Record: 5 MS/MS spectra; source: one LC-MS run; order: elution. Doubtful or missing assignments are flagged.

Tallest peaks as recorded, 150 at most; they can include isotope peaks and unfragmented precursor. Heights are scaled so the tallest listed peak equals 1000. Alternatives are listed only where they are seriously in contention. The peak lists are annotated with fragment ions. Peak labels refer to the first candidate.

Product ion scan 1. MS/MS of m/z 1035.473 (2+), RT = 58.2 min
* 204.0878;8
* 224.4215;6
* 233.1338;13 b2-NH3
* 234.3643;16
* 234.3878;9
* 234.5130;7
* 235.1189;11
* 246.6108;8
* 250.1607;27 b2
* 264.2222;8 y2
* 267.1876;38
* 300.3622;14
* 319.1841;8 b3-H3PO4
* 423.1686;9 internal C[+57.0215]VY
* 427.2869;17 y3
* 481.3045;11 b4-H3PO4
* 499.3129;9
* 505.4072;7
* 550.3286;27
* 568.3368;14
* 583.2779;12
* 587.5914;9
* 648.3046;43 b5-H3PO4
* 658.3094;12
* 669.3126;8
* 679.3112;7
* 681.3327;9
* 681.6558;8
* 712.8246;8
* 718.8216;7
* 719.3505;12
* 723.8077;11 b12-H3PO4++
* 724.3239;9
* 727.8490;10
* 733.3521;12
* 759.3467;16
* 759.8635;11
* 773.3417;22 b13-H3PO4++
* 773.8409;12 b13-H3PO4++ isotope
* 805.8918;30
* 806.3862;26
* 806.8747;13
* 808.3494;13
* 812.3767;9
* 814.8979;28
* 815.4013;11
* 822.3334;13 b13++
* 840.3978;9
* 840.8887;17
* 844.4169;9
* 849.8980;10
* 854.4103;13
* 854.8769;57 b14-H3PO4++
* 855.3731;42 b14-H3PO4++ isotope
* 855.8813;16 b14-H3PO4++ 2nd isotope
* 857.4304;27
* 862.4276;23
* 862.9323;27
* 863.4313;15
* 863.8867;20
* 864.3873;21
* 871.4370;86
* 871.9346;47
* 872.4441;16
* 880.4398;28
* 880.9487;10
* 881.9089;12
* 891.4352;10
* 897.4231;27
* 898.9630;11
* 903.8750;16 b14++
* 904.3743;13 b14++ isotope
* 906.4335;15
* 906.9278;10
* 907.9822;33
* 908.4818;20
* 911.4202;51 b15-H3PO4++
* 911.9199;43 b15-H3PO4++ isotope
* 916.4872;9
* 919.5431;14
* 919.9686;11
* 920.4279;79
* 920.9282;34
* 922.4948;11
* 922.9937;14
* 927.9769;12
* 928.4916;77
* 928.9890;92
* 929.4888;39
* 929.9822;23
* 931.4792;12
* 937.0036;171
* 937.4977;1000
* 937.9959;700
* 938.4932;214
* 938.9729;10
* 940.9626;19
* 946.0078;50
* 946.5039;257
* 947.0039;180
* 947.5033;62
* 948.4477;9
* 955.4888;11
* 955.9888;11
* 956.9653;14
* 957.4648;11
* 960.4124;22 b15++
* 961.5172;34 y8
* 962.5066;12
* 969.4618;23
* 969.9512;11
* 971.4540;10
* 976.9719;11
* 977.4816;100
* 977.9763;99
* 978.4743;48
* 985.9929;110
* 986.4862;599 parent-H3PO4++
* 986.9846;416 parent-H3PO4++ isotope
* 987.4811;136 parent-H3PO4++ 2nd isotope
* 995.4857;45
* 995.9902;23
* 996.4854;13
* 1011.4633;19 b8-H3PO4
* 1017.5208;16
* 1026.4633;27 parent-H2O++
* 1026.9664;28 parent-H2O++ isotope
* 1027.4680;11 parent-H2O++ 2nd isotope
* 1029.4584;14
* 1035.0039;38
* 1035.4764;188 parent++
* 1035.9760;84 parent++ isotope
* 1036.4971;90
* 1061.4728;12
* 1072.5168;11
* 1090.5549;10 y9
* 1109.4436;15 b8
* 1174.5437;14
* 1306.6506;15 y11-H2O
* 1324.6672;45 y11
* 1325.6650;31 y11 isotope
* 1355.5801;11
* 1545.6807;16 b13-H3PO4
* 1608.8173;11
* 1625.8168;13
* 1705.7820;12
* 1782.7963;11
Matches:
* SR[+6.0201]S[+79.9663]R[+6.0201]S[+79.9663]PHEAGFC[+57.0215]VYLK[+4.0251] | probable, 90%
* S[+79.9663]R[+6.0201]SR[+6.0201]S[+79.9663]PHEAGFC[+57.0215]VYLK[+4.0251] | outside chance, 5%
Positional isomers that this scan does not fully resolve.

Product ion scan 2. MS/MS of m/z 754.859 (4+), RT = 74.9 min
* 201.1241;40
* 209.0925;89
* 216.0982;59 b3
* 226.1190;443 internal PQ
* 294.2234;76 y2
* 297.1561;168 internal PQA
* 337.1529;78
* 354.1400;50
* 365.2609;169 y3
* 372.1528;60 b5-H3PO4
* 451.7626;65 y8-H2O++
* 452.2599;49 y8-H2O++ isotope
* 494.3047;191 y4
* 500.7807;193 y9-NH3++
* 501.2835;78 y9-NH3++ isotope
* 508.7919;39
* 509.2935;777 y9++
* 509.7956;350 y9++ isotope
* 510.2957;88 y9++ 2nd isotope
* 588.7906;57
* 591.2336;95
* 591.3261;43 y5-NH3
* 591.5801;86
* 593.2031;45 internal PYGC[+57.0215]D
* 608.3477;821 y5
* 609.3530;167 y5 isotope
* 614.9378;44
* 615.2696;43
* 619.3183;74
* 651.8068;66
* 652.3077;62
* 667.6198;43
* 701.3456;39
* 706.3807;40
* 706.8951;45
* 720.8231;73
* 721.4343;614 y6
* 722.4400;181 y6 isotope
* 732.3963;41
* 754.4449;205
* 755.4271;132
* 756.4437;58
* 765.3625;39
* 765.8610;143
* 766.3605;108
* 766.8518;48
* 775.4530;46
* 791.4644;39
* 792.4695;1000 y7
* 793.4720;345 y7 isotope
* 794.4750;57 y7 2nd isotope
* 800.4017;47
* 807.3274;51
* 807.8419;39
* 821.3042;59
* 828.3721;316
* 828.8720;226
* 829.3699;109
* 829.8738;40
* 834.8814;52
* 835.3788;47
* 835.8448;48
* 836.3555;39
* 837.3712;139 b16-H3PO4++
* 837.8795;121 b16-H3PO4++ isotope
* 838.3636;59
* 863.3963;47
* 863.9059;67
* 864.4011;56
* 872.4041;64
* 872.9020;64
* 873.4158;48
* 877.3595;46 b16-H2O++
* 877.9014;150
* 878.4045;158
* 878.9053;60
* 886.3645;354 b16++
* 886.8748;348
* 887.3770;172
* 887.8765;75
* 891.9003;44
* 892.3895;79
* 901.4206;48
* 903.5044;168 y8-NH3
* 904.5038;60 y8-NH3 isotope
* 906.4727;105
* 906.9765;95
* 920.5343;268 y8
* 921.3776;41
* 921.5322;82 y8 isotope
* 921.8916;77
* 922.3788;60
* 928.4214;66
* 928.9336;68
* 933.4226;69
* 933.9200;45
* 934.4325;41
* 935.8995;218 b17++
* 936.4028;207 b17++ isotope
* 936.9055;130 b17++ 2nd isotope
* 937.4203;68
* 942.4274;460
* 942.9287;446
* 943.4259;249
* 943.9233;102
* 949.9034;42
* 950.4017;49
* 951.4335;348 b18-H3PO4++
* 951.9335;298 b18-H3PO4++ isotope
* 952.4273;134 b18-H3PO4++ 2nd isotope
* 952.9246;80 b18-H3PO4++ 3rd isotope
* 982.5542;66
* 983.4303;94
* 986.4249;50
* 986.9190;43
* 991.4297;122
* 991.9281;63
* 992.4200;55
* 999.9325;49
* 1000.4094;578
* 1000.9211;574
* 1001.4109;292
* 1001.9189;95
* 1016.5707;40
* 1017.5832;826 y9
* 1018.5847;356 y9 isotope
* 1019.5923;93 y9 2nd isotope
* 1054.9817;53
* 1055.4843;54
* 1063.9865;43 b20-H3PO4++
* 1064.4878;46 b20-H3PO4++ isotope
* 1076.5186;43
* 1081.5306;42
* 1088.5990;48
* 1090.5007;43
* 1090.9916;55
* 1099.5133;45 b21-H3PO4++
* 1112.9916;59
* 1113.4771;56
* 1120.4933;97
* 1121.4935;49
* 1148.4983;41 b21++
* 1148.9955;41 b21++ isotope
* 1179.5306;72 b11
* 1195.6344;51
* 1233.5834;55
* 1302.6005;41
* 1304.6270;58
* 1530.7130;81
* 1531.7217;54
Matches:
* TGGSS[+79.9663]PEALHR[+6.0201]PYGC[+57.0215]DVEPQALNEAIR[+6.0201] | favoured, 70%
* TGGS[+79.9663]SPEALHR[+6.0201]PYGC[+57.0215]DVEPQALNEAIR[+6.0201] | outside chance, 25%
Positional isomers that this scan does not fully resolve.

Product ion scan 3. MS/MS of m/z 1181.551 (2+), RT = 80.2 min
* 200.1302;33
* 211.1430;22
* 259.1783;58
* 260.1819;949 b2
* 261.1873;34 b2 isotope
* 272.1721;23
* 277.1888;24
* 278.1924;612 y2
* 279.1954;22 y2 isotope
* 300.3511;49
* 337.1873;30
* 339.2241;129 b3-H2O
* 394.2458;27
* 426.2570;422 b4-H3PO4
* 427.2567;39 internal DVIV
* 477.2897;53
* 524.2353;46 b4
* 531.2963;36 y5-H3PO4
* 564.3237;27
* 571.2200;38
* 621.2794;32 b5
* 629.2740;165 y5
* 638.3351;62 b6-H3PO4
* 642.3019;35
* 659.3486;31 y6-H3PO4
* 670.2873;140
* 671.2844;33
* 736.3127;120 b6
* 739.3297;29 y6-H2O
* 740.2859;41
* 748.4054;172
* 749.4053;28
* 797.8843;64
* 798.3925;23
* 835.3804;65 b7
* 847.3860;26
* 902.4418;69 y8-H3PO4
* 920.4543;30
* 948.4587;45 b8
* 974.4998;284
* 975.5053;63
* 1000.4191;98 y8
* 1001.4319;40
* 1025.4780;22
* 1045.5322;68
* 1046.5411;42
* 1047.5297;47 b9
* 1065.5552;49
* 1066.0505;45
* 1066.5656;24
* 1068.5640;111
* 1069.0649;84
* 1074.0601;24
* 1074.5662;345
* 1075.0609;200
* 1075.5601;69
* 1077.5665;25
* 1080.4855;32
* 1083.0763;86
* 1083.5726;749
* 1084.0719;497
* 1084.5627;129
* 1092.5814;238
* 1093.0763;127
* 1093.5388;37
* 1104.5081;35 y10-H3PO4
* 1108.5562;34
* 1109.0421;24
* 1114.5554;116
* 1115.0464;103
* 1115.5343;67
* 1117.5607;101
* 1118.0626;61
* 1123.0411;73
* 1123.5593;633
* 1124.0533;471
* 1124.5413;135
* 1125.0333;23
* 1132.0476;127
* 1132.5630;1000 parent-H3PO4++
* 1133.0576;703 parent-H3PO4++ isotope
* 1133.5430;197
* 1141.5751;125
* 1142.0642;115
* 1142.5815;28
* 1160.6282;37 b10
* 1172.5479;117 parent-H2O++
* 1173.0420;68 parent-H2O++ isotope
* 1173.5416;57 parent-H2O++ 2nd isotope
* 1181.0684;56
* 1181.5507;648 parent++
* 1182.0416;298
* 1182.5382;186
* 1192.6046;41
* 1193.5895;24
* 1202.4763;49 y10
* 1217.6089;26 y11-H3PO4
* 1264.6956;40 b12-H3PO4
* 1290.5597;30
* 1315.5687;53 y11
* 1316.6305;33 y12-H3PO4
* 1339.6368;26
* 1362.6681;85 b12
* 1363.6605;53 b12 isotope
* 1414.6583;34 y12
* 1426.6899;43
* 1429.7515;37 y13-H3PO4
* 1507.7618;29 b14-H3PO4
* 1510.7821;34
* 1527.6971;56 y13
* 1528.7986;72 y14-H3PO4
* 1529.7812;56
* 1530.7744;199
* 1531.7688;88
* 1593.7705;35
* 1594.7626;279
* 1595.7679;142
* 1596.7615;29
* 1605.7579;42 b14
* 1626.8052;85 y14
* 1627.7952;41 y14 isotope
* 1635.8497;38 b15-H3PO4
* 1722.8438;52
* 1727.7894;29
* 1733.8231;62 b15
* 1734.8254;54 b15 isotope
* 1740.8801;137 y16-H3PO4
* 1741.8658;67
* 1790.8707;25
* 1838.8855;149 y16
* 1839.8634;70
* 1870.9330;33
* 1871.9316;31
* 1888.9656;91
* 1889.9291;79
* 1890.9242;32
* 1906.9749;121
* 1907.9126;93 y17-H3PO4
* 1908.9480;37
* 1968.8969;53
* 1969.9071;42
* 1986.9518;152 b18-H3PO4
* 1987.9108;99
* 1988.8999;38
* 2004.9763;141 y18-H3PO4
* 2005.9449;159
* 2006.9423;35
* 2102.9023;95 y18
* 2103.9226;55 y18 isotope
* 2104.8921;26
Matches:
* R[+6.0201]PPS[+79.9663]PDVIVLSDNEQPSS[+79.9663]PR[+6.0201] | secure, 98%

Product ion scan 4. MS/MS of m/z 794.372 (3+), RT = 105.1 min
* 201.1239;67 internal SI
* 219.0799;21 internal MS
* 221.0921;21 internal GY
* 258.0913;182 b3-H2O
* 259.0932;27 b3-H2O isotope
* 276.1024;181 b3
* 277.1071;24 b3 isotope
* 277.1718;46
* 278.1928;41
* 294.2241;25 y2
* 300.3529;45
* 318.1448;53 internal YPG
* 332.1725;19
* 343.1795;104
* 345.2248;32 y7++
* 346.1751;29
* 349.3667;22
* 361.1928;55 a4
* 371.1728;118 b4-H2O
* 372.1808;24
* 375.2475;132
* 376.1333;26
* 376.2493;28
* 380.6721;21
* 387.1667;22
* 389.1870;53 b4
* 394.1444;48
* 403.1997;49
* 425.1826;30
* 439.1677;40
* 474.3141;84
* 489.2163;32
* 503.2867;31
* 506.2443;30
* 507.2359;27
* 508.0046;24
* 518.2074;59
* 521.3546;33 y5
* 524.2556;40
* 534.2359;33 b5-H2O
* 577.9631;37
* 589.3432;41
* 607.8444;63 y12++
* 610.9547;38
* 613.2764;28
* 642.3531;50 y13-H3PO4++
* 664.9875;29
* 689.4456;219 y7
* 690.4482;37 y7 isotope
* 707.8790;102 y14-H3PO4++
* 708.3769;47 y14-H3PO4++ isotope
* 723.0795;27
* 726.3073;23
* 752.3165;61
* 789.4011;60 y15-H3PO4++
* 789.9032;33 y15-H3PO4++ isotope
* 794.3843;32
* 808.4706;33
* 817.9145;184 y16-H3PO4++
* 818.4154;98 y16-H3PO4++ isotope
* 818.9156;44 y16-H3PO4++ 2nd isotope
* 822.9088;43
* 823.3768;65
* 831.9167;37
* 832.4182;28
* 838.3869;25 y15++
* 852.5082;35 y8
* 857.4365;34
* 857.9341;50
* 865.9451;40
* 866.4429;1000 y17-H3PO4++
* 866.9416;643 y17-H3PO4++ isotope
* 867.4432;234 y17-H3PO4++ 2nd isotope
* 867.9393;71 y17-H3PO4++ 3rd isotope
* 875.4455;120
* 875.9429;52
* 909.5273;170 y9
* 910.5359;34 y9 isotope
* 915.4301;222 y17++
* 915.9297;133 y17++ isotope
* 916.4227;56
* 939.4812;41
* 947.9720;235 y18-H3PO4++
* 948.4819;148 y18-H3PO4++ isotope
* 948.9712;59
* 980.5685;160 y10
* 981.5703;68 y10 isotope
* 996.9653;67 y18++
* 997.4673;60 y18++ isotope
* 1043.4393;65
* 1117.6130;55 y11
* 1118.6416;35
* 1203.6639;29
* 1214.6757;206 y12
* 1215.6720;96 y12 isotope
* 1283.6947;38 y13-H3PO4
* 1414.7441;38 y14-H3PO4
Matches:
* GMSIYPGYMS[+79.9663]PHAGYPAGGLLR[+6.0201] | secure, 99%

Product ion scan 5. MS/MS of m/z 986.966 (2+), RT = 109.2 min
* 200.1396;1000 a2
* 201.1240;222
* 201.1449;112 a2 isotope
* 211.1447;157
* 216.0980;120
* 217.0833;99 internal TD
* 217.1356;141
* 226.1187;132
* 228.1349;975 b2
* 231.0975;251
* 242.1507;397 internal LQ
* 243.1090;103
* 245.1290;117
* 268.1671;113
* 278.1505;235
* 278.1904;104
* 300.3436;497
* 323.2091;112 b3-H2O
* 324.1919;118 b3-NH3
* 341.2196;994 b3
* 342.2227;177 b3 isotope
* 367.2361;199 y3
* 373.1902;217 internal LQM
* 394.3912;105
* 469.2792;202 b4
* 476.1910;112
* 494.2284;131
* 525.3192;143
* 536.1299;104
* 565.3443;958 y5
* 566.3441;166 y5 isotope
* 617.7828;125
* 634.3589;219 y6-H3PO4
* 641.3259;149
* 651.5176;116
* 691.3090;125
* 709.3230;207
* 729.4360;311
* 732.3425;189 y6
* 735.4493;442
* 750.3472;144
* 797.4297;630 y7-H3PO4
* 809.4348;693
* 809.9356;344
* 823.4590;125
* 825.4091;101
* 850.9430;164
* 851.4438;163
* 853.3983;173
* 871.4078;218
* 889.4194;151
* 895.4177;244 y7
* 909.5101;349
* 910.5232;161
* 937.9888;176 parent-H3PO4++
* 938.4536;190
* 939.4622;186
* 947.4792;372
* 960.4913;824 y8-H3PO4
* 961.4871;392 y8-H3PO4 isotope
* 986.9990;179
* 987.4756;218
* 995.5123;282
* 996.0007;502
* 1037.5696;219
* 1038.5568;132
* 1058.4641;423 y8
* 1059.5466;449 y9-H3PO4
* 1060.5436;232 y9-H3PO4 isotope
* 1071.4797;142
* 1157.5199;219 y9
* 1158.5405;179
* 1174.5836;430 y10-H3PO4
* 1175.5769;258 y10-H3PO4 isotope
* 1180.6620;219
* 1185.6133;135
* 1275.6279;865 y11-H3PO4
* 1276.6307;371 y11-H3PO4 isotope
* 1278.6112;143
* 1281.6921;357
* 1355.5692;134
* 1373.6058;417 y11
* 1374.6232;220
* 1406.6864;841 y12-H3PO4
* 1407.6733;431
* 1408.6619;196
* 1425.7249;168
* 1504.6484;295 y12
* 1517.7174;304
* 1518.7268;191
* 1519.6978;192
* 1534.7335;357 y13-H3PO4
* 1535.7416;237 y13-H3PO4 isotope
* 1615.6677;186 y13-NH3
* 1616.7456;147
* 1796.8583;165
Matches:
* NLLQMTDVYYS[+79.9663]PTSVR[+6.0201] | secure, 98%

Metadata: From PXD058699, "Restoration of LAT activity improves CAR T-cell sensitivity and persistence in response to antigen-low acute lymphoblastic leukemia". The sample comes from Homo sapiens. The study asks why CD22BBz CAR T-cells respond poorly to antigen-low leukemia, using SILAC phosphoproteomics. CD22BBz CAR Jurkat cells were co-incubated for 15 minutes with NALM6 cells expressing wild-type or low CD22. Heavy and light CAR-Jurkat cells were mixed per replicate, with label-flip in two of four replicates. Conditions of this sample: strain: Jurkat (CD22BBz CAR clone) co-incubated with NALM6; material: cells; time: 15 min co-incubation; extract: phosphopeptides (TiO2 and Fe-NTA enrichment); fraction: high pH fraction 11. The digestion used trypsin. MS2 spectra: HCD, acquired on Q Exactive HF-X.